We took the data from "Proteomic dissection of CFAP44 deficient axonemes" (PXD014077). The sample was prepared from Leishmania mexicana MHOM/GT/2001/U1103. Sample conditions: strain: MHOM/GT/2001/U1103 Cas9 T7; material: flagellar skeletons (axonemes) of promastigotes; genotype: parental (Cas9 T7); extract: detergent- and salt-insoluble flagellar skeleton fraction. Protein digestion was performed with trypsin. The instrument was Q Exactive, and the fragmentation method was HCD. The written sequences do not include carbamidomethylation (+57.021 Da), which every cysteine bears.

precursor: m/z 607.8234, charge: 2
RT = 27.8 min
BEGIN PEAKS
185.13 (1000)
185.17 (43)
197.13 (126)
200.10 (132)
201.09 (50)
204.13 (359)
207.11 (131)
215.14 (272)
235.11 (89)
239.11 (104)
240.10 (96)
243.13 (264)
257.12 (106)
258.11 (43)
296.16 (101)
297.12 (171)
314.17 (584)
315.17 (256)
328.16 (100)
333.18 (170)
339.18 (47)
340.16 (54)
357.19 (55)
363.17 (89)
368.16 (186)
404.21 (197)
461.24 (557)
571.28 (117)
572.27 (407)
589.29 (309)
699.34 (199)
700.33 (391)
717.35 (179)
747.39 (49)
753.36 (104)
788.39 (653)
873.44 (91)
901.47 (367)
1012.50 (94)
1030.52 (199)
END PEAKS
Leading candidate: ALELAQQGAEGK
Match confidence: 99%
Alternatives: n/a
Modified residues: none
Chemical formula: C51H87N15O19
Calculated monoisotopic mass: 1213.6303 Da
Precursor error: +1.6 ppm
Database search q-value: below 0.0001
Protein: Ribosomal protein L22/L17-like protein (LMXM_22_0870, E9AVR9)
Residues: 179-190
Observed mass: 1213.632 Da
Residues whose order the peaks leave open: A1-L2, G11-K12
Fragment assignments: 185.13 (b2), 200.10 (internal AQ), 201.09 (internal AE), 204.13 (y2), 215.14 (internal LE-CO), 240.10 (internal GAE-H2O), 243.13 (internal LE), 257.12 (internal QQ), 258.11 (internal GAE), 296.16 (b3-H2O), 314.17 (b3), 315.17 (y3-H2O), 328.16 (internal AQQ), 333.18 (y3), 404.21 (y4), 461.24 (y5), 571.28 (y6-H2O), 572.27 (y6-NH3), 589.29 (y6), 699.34 (y7-H2O), 700.33 (y7-NH3), 717.35 (y7), 788.39 (y8), 901.47 (y9), 1012.50 (y10-H2O), 1030.52 (y10)